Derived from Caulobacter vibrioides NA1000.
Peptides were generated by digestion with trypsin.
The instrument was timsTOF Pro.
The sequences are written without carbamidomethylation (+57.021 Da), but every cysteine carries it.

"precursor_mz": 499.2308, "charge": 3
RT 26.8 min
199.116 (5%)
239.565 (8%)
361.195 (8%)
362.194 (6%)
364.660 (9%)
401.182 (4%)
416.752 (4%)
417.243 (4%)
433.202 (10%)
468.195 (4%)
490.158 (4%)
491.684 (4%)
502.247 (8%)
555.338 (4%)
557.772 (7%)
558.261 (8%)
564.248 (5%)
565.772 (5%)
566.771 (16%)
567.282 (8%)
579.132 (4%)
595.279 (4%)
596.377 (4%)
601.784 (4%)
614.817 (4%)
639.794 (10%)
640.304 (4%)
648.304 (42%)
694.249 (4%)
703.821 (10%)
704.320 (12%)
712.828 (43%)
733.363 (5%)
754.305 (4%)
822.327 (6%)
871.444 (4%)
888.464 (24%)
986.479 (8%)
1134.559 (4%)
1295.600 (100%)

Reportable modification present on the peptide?
None to report.

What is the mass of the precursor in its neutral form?
1494.671 Da, calculated as (m/z − 1.00728) × 3.

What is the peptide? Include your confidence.
AEYEDREELWR (99%)

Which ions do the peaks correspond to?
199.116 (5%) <unassigned>
239.565 (8%) <unassigned>
361.195 (8%) <y2>
362.194 (6%) <unassigned>
364.660 (9%) <unassigned>
401.182 (4%) <unassigned>
416.752 (4%) <unassigned>
417.243 (4%) <unassigned>
433.202 (10%) <unassigned>
468.195 (4%) <unassigned>
490.158 (4%) <unassigned>
491.684 (4%) <unassigned>
502.247 (8%) <y7^2>
555.338 (4%) <unassigned>
557.772 (7%) <y8-H2O^2>
558.261 (8%) <y8-NH3^2>
564.248 (5%) <unassigned>
565.772 (5%) <unassigned>
566.771 (16%) <y8^2>
567.282 (8%) <unassigned>
579.132 (4%) <unassigned>
595.279 (4%) <unassigned>
596.377 (4%) <unassigned>
601.784 (4%) <unassigned>
614.817 (4%) <unassigned>
639.794 (10%) <y9-NH3^2>
640.304 (4%) <unassigned>
648.304 (42%) <y9^2>
694.249 (4%) <unassigned>
703.821 (10%) <y10-H2O^2>
704.320 (12%) <y10-NH3^2>
712.828 (43%) <y10^2>
733.363 (5%) <unassigned>
754.305 (4%) <unassigned>
822.327 (6%) <unassigned>
871.444 (4%) <y6-NH3>
888.464 (24%) <y6>
986.479 (8%) <y7-NH3>
1134.559 (4%) <unassigned>
1295.600 (100%) <y9>

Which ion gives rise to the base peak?
That peak, m/z 1295.600, is y9: the last 9 residues (YEDREELWR), charge 1+.

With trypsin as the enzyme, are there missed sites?
1 missed, following R6.

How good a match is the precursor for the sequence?
The error is -2.2 ppm, given a calculated m/z of 499.2319.